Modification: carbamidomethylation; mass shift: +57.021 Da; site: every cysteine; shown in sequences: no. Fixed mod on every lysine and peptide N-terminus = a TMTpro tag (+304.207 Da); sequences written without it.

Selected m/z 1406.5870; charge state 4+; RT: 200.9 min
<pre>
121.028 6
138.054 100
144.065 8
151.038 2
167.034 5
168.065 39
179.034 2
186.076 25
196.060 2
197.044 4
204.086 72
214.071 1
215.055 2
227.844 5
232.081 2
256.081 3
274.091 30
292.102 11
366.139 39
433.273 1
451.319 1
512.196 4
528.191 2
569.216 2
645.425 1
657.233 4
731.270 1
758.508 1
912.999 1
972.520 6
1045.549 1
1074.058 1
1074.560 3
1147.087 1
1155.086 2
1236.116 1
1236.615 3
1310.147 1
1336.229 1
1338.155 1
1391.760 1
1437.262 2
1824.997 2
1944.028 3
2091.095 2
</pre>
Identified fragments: no ion series assigned
Proposed peptides: not identified

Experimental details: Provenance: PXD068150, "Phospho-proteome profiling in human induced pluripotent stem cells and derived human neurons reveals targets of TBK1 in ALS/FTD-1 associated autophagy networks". Sample origin: Homo sapiens. Experimental condition: method: TMTpro 18-plex, Orbitrap HCD MS2. The peptides result from digestion with trypsin. Precursor fragmentation: HCD.